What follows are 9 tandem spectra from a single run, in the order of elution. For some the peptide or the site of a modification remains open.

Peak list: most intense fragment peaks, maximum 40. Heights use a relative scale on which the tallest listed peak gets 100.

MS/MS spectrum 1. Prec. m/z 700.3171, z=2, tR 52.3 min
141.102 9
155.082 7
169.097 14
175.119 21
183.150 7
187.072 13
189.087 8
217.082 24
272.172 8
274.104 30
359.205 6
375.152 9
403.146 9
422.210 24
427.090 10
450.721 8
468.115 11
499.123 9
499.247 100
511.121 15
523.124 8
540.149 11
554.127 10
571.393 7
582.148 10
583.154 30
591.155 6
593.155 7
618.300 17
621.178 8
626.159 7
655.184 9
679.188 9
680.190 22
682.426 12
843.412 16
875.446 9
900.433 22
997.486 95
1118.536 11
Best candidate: TDGEPGPQGW[Oxidation]SPR
Probability: 75%
Labelled peaks: 499.25 -> y(9)++, 997.49 -> y(9), 274.10 -> b(3), 422.21 -> y(7)++, 217.08 -> b(2), 900.43 -> y(8), 175.12 -> y(1), 618.30 -> y(5), 843.41 -> y(7), 187.07 -> GE internal, 403.15 -> b(4), 375.15 -> a(4), 189.09 -> a(2), 272.17 -> y(2), 450.72 -> y(8)++, 155.08 -> PG internal, 359.21 -> y(3)

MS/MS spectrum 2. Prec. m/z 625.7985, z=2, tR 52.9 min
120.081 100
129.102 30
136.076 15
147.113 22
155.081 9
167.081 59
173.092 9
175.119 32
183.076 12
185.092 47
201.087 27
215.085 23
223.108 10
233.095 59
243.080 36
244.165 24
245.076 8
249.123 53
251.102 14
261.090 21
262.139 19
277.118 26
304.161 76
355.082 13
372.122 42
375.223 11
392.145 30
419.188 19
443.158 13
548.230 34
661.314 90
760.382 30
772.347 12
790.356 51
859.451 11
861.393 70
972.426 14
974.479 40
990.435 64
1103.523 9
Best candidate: FEDVVN[Deamidated]QSSPK
Probability: 50%
Competing matches: FEDVVNQ[Deamidated]SSPK, probability 45%
Too few site-determining ions to place the modification firmly.
Labelled peaks (top candidate): 120.08 -> imm(F), 661.31 -> y(6), 249.12 -> a(2), 974.48 -> y(9), 129.10 -> y(1)-H2O, 760.38 -> y(7), 392.15 -> b(3), 277.12 -> b(2), 244.17 -> y(2), 147.11 -> y(1), 859.45 -> y(8), 1103.52 -> y(10)

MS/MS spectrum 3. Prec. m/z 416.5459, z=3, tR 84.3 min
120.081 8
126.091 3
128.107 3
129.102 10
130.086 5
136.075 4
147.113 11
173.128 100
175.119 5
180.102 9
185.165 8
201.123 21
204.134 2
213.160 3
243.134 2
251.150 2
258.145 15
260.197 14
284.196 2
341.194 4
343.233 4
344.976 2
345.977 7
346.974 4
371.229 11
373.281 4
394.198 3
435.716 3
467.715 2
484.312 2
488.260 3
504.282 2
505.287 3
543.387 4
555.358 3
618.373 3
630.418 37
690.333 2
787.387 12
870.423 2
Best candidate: LSLM[Oxidation]PW[Oxidation]FHGK
Probability: 75%
Labelled peaks: 173.13 -> a(2), 201.12 -> b(2), 787.39 -> y(6), 147.11 -> y(1), 129.10 -> y(1)-H2O, 120.08 -> imm(F), 130.09 -> y(1)-NH3, 341.19 -> y(3), 394.20 -> y(6)++, 488.26 -> y(4), 435.72 -> y(7)-CH4SO++, 204.13 -> y(2), 467.72 -> y(7)++, 870.42 -> y(7)-CH4SO, 690.33 -> y(5)

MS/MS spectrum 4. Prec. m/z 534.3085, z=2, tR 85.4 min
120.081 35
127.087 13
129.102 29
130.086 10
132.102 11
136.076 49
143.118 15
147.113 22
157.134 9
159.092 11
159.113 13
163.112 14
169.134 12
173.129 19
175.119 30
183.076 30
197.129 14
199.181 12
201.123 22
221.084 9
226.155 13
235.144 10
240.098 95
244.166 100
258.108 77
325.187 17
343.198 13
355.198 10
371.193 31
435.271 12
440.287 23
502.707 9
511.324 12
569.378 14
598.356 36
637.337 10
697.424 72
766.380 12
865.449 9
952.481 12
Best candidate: [Acetyl]-GTGIVSAPVPK
Probability: 90%
Labelled peaks: 244.17 -> y(2), 240.10 -> b(3)-H2O, 258.11 -> b(3), 697.42 -> y(7), 598.36 -> y(6), 371.19 -> b(4), 183.08 -> b(2)-H2O, 129.10 -> y(1)-H2O, 440.29 -> y(4), 147.11 -> y(1), 197.13 -> PV internal, 226.16 -> y(2)-H2O, 343.20 -> a(4), 169.13 -> PV-CO internal, 511.32 -> y(5), 130.09 -> y(1)-NH3, 355.20 -> VSAP internal

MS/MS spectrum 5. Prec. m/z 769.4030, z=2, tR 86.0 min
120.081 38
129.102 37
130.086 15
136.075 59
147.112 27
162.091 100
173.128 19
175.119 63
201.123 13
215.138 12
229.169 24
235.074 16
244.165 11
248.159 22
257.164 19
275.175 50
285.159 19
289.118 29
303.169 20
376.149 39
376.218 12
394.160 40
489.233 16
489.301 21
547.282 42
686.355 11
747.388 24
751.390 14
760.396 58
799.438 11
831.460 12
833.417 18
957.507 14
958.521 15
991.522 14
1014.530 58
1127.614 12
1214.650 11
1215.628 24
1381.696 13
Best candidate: [Acetyl]-TYSLGSALRPSTSR
Probability: 40%
Labelled peaks: 175.12 -> y(1), 136.08 -> imm(Y), 1014.53 -> y(10)-NH3, 760.40 -> p-H2O++, 547.28 -> y(5), 394.16 -> b(3), 376.15 -> b(3)-H2O, 289.12 -> b(2)-H2O, 173.13 -> SL-CO internal, 489.23 -> b(4)-H2O, 991.52 -> b(9), 957.51 -> y(9)-NH3, 201.12 -> SL internal, 1127.61 -> y(11)-NH3, 1214.65 -> y(12)-NH3, 686.36 -> y(6)-NH3, 799.44 -> y(7)-NH3

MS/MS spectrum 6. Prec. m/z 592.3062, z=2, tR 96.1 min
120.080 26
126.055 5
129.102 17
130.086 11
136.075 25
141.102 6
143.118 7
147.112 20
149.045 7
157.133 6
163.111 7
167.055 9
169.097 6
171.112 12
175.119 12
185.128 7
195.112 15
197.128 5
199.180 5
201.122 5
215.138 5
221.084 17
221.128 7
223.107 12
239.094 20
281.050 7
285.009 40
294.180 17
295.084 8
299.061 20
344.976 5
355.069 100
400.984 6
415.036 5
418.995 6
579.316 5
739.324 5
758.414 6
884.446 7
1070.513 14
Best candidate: IGQ[Deamidated]GTFGEVFK
Probability: 98%
Labelled peaks: 120.08 -> imm(F), 147.11 -> y(1), 129.10 -> y(1)-H2O, 294.18 -> y(2), 1070.51 -> y(10), 171.11 -> b(2), 130.09 -> y(1)-NH3, 884.45 -> y(8), 143.12 -> a(2), 579.32 -> y(5)

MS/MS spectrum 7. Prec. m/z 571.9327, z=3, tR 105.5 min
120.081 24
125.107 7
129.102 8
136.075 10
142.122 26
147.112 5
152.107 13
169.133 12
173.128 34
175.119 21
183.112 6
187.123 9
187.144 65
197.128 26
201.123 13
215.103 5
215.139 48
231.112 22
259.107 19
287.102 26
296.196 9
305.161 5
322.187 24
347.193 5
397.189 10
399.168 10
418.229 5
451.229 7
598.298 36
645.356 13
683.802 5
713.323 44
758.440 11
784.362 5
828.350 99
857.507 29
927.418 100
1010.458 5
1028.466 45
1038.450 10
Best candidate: FSLVGIGGQDLNEGNR plus a calcium ion in place of two protons (+37.947 Da), site not determined
Probability: 25%
Labelled peaks: 120.08 -> imm(F), 175.12 -> y(1), 683.80 -> y(13)++

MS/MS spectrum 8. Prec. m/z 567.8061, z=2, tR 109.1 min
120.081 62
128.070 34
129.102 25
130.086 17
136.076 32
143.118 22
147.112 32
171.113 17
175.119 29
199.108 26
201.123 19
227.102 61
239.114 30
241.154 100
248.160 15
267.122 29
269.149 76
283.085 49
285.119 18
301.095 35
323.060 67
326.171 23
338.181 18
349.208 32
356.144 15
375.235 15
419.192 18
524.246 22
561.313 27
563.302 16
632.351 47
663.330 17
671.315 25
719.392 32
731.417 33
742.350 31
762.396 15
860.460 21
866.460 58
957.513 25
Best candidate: [Delta:H(2)C(2)]-IEFGVDVTTK
Probability: 80%
Labelled peaks: 241.15 -> a(2), 269.15 -> b(2), 120.08 -> imm(F), 866.46 -> y(8), 349.21 -> y(3), 719.39 -> y(7), 147.11 -> y(1), 129.10 -> y(1)-H2O, 419.19 -> FGVD internal, 130.09 -> y(1)-NH3, 563.30 -> y(5), 248.16 -> y(2)

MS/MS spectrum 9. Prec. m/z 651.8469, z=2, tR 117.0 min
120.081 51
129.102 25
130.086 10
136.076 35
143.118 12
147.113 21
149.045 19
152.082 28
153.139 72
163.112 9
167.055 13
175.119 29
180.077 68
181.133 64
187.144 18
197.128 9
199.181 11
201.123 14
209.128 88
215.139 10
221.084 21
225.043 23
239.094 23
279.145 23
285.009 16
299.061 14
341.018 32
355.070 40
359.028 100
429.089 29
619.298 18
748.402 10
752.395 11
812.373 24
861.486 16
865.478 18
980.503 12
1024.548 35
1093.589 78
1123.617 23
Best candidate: [Acetyl]-HVYLVTELMR
Probability: 80%
Labelled peaks: 180.08 -> b(1), 136.08 -> imm(Y), 1024.55 -> y(8), 175.12 -> y(1), 152.08 -> a(1), 279.15 -> b(2), 1123.62 -> y(9), 861.49 -> y(7), 748.40 -> y(6)

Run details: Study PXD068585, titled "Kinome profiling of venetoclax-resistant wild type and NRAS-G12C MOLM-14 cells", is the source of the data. The sample originates from Homo sapiens. The study asks how acute myeloid leukemia cells become resistant to venetoclax and gilteritinib, with RAS pathway stimulation as the suspected cause. Kinome profiling by multiplexed kinase inhibitor bead enrichment compared MOLM-14 cells with wild type or G12C-mutant NRAS, either treatment-naive or venetoclax resistant. Experimental condition: strain: MOLM-14; material: cells; genotype: NRAS G12C; extract: multiplexed kinase inhibitor bead enrichment. The digest was prepared with trypsin. Measured on Q Exactive HF (HCD).